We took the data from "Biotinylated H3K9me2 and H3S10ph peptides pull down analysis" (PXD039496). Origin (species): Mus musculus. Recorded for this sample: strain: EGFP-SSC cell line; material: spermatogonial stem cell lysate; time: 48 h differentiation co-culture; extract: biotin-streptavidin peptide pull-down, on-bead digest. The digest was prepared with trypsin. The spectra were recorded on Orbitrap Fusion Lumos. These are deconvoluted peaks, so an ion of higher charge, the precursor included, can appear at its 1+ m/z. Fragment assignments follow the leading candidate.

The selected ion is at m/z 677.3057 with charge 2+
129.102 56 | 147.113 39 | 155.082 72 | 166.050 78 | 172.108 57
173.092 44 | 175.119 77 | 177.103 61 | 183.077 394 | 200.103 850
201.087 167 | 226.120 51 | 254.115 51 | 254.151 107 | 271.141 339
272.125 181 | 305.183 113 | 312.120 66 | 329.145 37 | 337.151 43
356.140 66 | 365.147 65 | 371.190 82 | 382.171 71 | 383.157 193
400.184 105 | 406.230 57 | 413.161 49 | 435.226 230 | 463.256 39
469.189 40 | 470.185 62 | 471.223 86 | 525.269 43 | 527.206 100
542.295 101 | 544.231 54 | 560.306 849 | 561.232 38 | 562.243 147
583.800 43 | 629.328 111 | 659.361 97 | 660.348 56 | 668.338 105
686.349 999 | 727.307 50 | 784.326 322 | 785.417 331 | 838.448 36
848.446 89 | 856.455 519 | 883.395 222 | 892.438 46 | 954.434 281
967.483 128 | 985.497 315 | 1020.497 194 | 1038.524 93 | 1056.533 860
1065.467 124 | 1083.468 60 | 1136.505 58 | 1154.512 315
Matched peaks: 686.35 -> y_8-H3PO4, 1056.53 -> y_12-H3PO4, 200.10 -> b_2, 560.31 -> y_6, 856.46 -> y_10-H3PO4, 183.08 -> b_2-NH3, 271.14 -> b_3, 785.42 -> y_9-H3PO4, 784.33 -> y_8, 985.50 -> y_11-H3PO4, 1154.51 -> y_12, 954.43 -> y_10, 883.40 -> y_9, 383.16 -> b_4-NH3, 272.13 -> int AEA, 201.09 -> int AE, 1065.47 -> y_11-H2O, 305.18 -> y_3, 629.33 -> y_7-H3PO4, 400.18 -> b_4, 542.30 -> y_6-H2O, 471.22 -> b_5, 155.08 -> int PG, 382.17 -> b_4-H2O, 1083.47 -> y_11, 1136.51 -> y_12-H2O, 172.11 -> a_2, 406.23 -> y_4, 129.10 -> y_1-H2O, 254.12 -> b_3-NH3, 727.31 -> y_7, 173.09 -> int AE-CO, 147.11 -> y_1, 463.26 -> y_5, 329.15 -> int QAE
What it could be:
* AQAEAVGS[+79.9663]PGTSAK (99%)
Modified residues: phosphorylation on S8
Elemental formula: C52H89N16O24P
Theoretical neutral mass: 1352.5973 Da
Precursor mass error: -0.4 ppm
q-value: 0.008
Observed mass: 1352.597 Da
Residues the ladder does not order: A1-Q2, S12-A13